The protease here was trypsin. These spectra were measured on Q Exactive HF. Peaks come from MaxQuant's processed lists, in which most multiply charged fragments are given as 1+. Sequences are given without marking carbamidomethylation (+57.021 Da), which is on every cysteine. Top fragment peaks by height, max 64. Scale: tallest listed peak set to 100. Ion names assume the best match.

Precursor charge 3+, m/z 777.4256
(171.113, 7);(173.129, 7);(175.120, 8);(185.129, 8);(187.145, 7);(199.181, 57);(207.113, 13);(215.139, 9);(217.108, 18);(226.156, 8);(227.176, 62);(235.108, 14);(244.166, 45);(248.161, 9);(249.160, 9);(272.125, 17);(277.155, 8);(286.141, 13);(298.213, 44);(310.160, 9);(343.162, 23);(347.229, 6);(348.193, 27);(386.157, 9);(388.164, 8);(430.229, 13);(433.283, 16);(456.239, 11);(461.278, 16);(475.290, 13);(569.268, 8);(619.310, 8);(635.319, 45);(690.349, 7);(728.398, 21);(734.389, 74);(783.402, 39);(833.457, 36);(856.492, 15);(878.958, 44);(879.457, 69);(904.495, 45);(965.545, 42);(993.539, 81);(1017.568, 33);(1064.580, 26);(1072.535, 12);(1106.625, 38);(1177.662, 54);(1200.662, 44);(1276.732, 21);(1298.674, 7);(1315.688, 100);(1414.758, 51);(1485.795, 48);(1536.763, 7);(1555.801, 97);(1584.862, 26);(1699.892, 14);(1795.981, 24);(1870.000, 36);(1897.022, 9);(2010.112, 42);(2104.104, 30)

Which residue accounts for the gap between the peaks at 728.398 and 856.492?
The match is lysine (K): gap 128.094, residue mass 128.095.

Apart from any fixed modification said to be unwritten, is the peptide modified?
Yes. What should be reported: deamidation on N11.

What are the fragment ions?
244.166 is y2; 430.229 is y4; 728.398 is y7; 856.492 is y8; 1200.662 is y12; 1315.688 is y13; 1414.758 is y14; 1485.795 is y15; 1584.862 is y16; 1699.892 is y17; 878.958 is y18^2+; 1870.000 is y19; 2104.104 is y21; 227.176 is b2; 298.213 is b3; 461.278 is b4; 226.156 is y2-H2O; 1298.674 is y13-NH3; 199.181 is a2; 433.283 is a4; 171.113 is internal LG; 185.129 is internal LA; 207.113 is internal AY-CO; 235.108 is internal AY; 249.160 is internal YL-CO; 272.125 is internal GDV; 277.155 is internal YL; 286.141 is internal LGD; 343.162 is internal GDVA; 348.193 is internal LAY; 879.457 is y18^2+ 13C

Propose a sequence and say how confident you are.
LLAYLGDVAVN(+0.98)GSSIKGQIGEPK
Confidence: high
Other possibilities: n/a

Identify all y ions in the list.
y2, y4, y7, y8, y12, y13, y14, y15, y16, y17, y18, y19 and y21.